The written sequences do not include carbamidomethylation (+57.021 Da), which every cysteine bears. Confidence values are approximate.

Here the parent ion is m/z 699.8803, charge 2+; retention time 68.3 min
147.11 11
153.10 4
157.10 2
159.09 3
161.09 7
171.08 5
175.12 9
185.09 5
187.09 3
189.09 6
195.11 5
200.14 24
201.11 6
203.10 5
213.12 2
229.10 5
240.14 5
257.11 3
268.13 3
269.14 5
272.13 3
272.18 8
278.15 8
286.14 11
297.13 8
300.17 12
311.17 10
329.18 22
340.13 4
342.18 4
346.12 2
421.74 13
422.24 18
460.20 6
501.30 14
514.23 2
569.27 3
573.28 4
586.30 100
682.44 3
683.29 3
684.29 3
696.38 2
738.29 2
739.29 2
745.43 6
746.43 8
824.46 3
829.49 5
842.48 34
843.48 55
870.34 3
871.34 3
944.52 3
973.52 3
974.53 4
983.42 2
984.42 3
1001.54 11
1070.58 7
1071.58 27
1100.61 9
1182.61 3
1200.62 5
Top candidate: AKEPMPPFPASVK - 90%
Elemental formula: C65H103N15O17S
Monoisotopic mass: 1397.7377 Da
Precursor error: +6.0 ppm
Share of listed intensity explained: 26%
Backbone bonds with an ion: 7 of 12
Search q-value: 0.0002
Protein's organism: Bombyx mori
Observed mass: 1397.746 Da
Matched peaks: 147.11 -> y1, 501.30 -> y5, 745.43 -> y7, 842.48 -> y8, 421.74 -> y8 2+, 973.52 -> y9, 1070.58 -> y10, 200.14 -> b2, 329.18 -> b3, 824.46 -> y8-H2O, 311.17 -> b3-H2O, 342.18 -> int PPF

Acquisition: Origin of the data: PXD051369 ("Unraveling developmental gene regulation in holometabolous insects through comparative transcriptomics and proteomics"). The sample was taken from Bombyx mori. Digestion enzyme: trypsin. Setup: Orbitrap Exploris 480, HCD.